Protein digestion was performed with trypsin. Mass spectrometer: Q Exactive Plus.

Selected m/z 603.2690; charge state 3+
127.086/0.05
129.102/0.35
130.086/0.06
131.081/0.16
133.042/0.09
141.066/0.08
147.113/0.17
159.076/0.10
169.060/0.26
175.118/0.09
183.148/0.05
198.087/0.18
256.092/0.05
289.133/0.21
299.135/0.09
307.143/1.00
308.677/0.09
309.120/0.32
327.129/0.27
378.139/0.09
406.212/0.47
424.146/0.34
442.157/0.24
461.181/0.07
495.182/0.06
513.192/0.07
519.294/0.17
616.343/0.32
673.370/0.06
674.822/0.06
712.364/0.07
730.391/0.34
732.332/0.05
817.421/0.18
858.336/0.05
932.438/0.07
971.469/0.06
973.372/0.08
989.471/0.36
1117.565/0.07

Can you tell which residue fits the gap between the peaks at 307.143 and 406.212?
Taking the difference yields 99.069, in agreement with valine (V), residue mass 99.068.

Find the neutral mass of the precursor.
Take the m/z, subtract 1.00728, multiply what remains by 3, and you get 1806.785 Da.

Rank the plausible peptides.
- EGGTDAC[Carbamidomethyl]KGDSGGPLVC[Carbamidomethyl]K 99%

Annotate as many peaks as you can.
y1-H2O: 129.102
y1-NH3: 130.086
immonium C(cam): 133.042
y1: 147.113
a2: 159.076
b2-H2O: 169.060
y2-H2O: 289.133
internal SGGP: 299.135
y2: 307.143
y5²⁺: 308.677
b4-H2O: 327.129
y3: 406.212
b5-H2O: 442.157
internal C[Carbamidomethyl]KGD: 461.181
b6-H2O: 513.192
y4: 519.294
y5: 616.343
y6: 673.370
y13²⁺: 674.822
y7: 730.391
y14²⁺: 732.332
y8: 817.421
b9-H2O: 858.336
b10-H2O: 973.372
y10: 989.471
y11: 1117.565

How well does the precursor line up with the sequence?
theoretical_mz=603.2698; error=-1.4 ppm.